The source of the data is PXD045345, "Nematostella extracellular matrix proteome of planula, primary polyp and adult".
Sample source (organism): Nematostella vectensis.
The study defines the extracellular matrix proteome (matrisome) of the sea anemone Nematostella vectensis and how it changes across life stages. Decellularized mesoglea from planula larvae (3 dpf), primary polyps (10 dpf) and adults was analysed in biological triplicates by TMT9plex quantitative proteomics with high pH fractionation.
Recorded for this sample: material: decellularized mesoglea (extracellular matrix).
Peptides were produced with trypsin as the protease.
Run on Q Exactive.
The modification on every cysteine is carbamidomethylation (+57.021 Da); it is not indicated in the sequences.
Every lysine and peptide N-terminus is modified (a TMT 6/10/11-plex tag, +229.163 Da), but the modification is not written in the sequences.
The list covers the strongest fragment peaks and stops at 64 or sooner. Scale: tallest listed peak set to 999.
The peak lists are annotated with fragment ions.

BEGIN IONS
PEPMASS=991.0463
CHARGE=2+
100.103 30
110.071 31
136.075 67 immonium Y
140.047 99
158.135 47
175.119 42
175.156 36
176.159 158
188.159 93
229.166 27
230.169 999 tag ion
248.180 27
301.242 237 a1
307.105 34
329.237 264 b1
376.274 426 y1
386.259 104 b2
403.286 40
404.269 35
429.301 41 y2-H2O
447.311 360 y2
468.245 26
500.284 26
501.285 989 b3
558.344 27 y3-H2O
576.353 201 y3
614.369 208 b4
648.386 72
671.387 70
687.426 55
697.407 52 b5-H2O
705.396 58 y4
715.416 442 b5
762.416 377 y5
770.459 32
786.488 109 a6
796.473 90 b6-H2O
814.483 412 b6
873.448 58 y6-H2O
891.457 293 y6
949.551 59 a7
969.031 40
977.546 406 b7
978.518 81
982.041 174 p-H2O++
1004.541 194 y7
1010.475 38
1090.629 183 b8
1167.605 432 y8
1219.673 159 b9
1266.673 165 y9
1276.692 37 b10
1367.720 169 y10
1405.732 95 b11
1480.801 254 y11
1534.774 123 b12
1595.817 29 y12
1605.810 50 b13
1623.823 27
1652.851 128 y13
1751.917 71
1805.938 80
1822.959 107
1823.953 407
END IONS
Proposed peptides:
1. VGDLTVYIEGEEAK | 99%
Mods: only the fixed ones; Molecular formula: C83[13C]8H147N17[15N]2O29; Precursor error: -2.1 ppm; Matched intensity: 82%; Cleavages seen: 13 of 13; Precursor neutral mass: 1980.078 Da